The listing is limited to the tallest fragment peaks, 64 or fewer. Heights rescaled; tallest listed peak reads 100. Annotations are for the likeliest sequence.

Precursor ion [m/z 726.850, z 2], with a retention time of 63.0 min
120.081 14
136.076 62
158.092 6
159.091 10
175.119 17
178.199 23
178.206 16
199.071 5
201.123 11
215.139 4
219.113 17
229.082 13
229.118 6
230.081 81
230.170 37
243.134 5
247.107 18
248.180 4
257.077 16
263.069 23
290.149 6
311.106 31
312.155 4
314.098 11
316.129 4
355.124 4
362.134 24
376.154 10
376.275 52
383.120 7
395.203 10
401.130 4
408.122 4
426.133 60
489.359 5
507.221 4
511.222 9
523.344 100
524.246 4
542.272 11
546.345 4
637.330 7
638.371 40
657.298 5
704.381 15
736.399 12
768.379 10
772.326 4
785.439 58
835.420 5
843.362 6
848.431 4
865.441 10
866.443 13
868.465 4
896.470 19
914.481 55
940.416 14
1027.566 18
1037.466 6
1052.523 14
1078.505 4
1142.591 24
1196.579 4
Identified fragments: 120.081 immonium F, 136.076 immonium Y, 201.123 internal DI-CO, 215.139 internal IE-CO, 229.118 internal DI, 230.170 intact tag, 243.134 internal IE, 247.107 b(2)-CH4SO, 263.069 internal M(ox)D, 311.106 b(2), 362.134 b(3)-CH4SO, 376.154 internal M(ox)DI, 376.275 y(1), 408.122 b(3)-H2O, 426.133 b(3), 523.344 y(2), 638.371 y(3), 785.439 y(4), 896.470 y(5)-H2O, 914.481 y(5), 1027.566 y(6), 1142.591 y(7)
Sequence: YM(ox)DIEFDFK(tmt) (0.99)
Monoisotopic mass: 1451.6846 Da
Cleavages seen: 7 of 8
Order taken from the database: Y1-M2

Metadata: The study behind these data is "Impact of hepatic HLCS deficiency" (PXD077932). The sample material stems from Mus musculus. Conditions of this sample: run type: fraction series; material: liver; genotype: Hlcs floxed; time: 24 h fasted; tmt mix: eGFP-injected control and iCre-injected Hlcs liver knockout; fraction: 18. Protein cleavage by trypsin. Spectra from Orbitrap Fusion Lumos, fragmentation method HCD.